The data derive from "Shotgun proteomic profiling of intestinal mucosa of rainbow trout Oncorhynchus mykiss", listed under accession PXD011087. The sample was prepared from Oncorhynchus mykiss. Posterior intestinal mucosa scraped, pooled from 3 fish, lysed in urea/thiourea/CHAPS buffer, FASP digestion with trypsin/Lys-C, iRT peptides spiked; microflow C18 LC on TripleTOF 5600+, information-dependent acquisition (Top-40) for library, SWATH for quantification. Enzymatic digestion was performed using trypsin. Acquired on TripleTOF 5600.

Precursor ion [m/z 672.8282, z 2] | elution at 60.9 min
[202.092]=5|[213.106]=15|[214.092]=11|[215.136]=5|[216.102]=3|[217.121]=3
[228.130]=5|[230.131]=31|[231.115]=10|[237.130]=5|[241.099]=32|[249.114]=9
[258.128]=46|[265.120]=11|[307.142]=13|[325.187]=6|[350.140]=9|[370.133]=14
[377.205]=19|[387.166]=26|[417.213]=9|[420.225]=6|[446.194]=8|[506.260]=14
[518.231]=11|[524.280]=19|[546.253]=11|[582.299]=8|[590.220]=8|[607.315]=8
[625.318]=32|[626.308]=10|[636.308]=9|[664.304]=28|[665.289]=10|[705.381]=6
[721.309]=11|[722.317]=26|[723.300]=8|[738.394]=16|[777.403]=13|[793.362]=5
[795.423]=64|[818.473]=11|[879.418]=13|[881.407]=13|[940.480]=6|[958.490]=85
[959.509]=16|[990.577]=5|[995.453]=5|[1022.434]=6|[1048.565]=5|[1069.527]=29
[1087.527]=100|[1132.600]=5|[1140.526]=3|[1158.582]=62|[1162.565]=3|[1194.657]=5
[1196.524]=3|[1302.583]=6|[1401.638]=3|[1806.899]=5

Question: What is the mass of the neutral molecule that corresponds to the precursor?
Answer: It comes to 1343.642 Da, via (m/z − 1.00728) × 2.

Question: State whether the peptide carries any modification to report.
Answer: The answer is no.

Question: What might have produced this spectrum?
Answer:
* WAEYGLTFTEK 99%

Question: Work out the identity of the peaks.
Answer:
377.205  y3
524.280  y4
625.318  y5
738.394  y6
795.423  y7
958.490  y8
1087.527  y9
1158.582  y10
258.128  b2
387.166  b3
506.260  y4-H2O
607.315  y5-H2O
777.403  y7-H2O
940.480  y8-H2O
1069.527  y9-H2O
230.131  a2
664.304  p-NH3^2

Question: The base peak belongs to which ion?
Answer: m/z 1087.527 is labelled y9, which refers to the last 9 residues (EYGLTFTEK), charge 1+.

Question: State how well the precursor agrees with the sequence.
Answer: The theoretical m/z is 672.8272, which gives an error of +1.5 ppm.